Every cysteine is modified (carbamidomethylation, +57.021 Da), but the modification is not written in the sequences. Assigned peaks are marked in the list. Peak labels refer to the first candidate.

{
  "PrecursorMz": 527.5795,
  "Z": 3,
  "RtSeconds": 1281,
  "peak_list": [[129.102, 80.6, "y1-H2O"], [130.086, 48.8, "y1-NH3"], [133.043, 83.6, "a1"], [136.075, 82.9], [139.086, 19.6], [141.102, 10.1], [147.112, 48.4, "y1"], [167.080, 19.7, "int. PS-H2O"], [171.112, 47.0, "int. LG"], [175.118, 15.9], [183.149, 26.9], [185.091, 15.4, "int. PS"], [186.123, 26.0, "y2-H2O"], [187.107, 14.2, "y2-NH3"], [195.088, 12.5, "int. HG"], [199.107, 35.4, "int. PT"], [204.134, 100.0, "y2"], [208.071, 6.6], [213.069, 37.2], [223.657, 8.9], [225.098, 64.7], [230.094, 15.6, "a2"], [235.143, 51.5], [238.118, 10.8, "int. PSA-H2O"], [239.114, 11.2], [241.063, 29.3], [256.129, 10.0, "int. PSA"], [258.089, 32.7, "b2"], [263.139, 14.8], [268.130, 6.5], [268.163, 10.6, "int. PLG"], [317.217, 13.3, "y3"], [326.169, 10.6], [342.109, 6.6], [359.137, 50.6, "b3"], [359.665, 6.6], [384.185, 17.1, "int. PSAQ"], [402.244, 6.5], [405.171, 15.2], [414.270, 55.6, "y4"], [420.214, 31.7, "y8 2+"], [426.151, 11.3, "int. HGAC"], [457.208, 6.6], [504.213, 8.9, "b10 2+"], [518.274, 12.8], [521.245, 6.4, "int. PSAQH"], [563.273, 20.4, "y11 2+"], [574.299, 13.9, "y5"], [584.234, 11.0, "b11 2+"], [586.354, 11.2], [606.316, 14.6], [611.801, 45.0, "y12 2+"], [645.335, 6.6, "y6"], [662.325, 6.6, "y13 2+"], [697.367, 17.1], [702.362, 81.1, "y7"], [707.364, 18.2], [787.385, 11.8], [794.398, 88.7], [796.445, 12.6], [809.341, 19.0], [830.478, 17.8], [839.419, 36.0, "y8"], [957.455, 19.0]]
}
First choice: CPTPSAQHGACPLGK, probability 99%
Modifications: only the fixed ones | Elemental formula: C65H105N21O21S2 | Calculated mass: 1579.7235 Da | Explained intensity: 60% | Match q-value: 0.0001 | Precursor neutral mass: 1579.717 Da

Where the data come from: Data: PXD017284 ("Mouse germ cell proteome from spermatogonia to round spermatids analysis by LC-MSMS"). Sample organism: Mus musculus. Experimental condition: material: male germ cells; fraction: fraction 3. enzyme=trypsin. The instrument was Q Exactive HF, and the fragmentation method was HCD.